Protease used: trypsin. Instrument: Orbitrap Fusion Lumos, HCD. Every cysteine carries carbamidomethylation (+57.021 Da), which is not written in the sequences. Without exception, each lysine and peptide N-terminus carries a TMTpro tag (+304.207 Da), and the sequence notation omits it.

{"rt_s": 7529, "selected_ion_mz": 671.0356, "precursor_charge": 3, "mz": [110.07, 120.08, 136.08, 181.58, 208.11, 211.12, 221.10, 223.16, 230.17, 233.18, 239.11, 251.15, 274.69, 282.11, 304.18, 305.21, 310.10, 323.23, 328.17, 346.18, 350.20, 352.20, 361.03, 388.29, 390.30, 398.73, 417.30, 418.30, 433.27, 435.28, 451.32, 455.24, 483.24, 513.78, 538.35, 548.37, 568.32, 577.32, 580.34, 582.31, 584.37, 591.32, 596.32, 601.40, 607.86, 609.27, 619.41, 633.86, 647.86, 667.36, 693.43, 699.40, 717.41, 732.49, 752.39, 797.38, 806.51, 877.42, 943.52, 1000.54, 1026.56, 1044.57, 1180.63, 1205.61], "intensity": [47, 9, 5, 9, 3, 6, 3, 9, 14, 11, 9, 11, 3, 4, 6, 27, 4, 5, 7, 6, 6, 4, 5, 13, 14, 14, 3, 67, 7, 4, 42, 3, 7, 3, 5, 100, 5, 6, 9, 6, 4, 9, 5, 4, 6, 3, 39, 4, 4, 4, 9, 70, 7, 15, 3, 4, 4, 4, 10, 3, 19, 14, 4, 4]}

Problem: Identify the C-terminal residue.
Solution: The residue is lysine (K).

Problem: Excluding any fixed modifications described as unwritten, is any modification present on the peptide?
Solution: Yes, report phosphorylation on S3.

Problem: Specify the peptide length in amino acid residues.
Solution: It contains 12 residues.

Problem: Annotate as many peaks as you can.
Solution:
  110.07 H immonium
  120.08 F immonium
  211.12 internal-TH-CO
  221.10 internal-TH-H2O
  223.16 internal-HL-CO
  239.11 internal-TH
  251.15 internal-HL
  274.69 y2++
  305.21 tag ion
  328.17 internal-PFT-H2O
  346.18 internal-PFT
  352.20 internal-THL
  390.30 a1
  418.30 b1
  435.28 y5++
  451.32 y1
  483.24 internal-PFTH
  548.37 y2
  584.37 b3-H3PO4
  591.32 b8-H3PO4++
  596.32 internal-PFTHL
  601.40 y3-H2O
  607.86 y8++
  619.41 y3
  647.86 b9-H3PO4++
  667.36 internal-PFTHLA
  699.40 b4-H3PO4
  732.49 y4
  797.38 b4
  943.52 b6-H3PO4
  1044.57 b7-H3PO4

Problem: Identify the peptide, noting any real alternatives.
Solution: LPS[Phospho]DPFTHLAPK 99%

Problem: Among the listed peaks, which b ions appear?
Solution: b1 and b4.

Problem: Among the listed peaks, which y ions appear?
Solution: y1, y2, y3, y4, y5 and y8.

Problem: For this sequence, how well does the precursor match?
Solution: The theoretical m/z is 671.0352, which gives an error of +0.7 ppm.